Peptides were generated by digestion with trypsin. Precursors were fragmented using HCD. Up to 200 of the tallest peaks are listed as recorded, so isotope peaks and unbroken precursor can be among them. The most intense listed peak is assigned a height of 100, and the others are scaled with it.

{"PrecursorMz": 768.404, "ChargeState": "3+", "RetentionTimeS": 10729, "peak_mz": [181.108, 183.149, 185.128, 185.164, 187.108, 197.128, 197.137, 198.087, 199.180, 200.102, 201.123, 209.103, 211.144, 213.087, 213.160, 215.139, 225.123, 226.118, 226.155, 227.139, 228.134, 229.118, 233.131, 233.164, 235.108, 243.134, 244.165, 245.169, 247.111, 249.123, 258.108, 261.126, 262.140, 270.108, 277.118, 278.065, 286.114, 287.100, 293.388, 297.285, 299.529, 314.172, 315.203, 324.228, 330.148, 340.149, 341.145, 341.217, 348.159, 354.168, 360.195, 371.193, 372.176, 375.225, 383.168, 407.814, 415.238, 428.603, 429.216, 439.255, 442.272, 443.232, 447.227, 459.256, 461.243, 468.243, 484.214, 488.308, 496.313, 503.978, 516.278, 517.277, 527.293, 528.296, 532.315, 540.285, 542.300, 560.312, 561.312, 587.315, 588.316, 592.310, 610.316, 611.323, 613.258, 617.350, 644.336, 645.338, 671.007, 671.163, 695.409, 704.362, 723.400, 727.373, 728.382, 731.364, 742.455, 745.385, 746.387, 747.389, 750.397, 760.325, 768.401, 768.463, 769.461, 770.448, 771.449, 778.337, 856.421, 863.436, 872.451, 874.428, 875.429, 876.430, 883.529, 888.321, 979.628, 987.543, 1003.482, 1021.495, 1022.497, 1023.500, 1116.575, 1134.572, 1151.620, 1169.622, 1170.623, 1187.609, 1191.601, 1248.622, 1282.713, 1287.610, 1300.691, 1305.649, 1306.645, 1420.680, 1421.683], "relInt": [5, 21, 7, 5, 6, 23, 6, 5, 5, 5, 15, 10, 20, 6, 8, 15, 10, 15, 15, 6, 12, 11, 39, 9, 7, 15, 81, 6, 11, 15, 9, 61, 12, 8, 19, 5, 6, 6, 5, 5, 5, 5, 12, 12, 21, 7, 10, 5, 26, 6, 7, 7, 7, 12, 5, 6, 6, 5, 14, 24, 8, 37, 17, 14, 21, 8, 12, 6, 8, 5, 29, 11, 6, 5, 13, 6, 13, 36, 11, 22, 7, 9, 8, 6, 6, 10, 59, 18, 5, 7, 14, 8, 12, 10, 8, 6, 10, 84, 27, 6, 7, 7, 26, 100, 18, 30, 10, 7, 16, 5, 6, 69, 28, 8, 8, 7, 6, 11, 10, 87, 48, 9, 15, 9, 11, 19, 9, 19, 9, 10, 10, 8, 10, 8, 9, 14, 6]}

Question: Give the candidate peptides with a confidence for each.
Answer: M[Oxidation]LSIVPLLN[Deamidated]GGGLFETGAGGSAPK, probability 0.98

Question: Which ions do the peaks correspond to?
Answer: y11 (1021.495), y9 (745.385), y2 (244.165), y10 (874.428), b2 (261.126), y8 (644.336), y11 iso1 (1022.497), a2 (233.131), b4-H2O (443.232), b5 (560.312), b7 (770.448), y6 (516.278), y10 iso1 (875.429), y9 iso1 (746.387), b3 (348.159), precursor³⁺ (768.401), int(PLLN[Deamidated]) (439.255), b2-CH4SO (197.128), y7 (587.315), b4 (461.243), int(PL-CO) (183.149), b3-H2O (330.148), int(PL) (211.144), b12 (1169.622), int(FE) (277.118), y8 iso1 (645.338), int(GLFE) (447.227), y10-H2O (856.421), y12-H2O (1116.575), y2-H2O (226.155), int(FE-CO) (249.123), int(LS) (201.123), y5 (459.256), y16 (1420.680), a5 (532.315), b5-H2O (542.300), int(PLL) (324.228), int(GGL) (228.134), y3 (315.203), b12-H2O (1151.620), int(LN[Deamidated]) (229.118), y6 iso1 (517.277), b5 iso1 (561.312), y14 (1248.622), a7 (742.455), y11-H2O (1003.482), b7 iso1 (771.449), b13 (1282.713), y9-H2O (727.373), y11 iso2 (1023.500), y15 iso1 (1306.645), y13 (1191.601), b12 iso1 (1170.623), y12 (1134.572), int(IV) (213.160), y15 (1305.649), b8 (883.529), b5-CH4SO (496.313), y10 iso2 (876.430), y9-H2O iso1 (728.382), y7 iso1 (588.316), y2 iso1 (245.169), y16 iso1 (1421.683), int(N[Deamidated]GGG) (287.100), y9 iso2 (747.389), y19²⁺ (872.451), y2-NH3 (227.139), int(IV-CO) (185.164)